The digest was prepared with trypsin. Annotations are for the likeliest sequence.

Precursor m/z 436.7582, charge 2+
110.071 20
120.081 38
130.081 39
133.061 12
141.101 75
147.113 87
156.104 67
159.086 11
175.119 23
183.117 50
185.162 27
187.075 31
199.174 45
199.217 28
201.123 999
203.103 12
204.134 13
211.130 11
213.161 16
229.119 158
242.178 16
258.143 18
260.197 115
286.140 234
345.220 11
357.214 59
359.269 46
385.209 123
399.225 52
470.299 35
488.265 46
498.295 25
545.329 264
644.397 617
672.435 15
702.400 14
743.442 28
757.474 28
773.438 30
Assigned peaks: 147.113 = y1 +K; 260.197 = y2 +I; 359.269 = y3 +V; 545.329 = y5 +GE; 644.397 = y6 +V; 757.474 = y7 +I; 229.119 = b2 +DI; 385.209 = b4 +VG; 470.299 = y4-H2O; 201.123 = a2; 357.214 = a4; 213.161 = internal-IV; 286.140 = internal-VGE; 399.225 = internal-IVGE
Proposed sequence: DIVGEVIK (0.99)
Formula: C39H69N9O13
Mass error: +0.4 ppm
Explained intensity: 80%
Backbone bonds with an ion: 7 of 7
Residues whose order the peaks leave open: none